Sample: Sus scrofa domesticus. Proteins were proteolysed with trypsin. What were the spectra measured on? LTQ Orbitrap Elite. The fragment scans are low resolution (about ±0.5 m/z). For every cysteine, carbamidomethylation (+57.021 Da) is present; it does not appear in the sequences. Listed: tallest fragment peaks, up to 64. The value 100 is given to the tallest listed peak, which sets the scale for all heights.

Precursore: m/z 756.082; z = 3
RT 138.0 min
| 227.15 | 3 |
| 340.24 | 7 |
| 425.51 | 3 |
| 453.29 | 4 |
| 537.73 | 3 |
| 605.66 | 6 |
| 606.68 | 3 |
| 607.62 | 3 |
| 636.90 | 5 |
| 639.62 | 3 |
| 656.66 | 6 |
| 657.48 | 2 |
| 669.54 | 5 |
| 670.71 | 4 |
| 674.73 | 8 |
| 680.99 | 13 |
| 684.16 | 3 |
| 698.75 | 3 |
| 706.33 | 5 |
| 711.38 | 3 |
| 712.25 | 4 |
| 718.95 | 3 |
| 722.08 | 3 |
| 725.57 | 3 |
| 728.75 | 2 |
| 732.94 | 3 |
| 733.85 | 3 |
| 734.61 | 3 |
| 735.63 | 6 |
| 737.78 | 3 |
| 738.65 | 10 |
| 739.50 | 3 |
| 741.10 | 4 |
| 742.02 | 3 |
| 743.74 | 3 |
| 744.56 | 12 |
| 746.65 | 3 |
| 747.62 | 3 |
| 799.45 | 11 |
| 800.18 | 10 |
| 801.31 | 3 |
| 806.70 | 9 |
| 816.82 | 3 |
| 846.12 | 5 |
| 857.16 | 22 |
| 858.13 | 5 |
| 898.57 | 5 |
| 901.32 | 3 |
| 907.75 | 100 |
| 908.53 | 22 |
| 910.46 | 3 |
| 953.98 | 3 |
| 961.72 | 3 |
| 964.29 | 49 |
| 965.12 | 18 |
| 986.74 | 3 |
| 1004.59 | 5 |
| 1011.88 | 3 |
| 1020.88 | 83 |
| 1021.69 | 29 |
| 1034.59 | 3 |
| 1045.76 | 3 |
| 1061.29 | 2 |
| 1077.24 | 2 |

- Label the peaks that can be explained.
  799.45: y(15)(2+); 857.16: y(16)(2+); 907.75: y(17)(2+); 964.29: y(18)(2+); 1020.88: y(19)(2+); 680.99: y(19)(3+); 1077.24: y(20)(2+); 340.24: b(3); 453.29: b(4); 669.54: b(6)

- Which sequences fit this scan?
  LILITDGEAQDVVKDPAEALR
Certainty: 0.99

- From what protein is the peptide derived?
  Collagen type VI alpha 6 chain (COL6A6, A0A4X1UYQ5), residues 724 to 744; number of other genes with the same peptide: 8.

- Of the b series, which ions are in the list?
  b3, b4 and b6.

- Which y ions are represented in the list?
  y15, y16, y17, y18, y19 and y20.

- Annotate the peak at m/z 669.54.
  The signal at m/z 669.54 is annotated b(6): the first 6 residues (LILITD), charge 1+.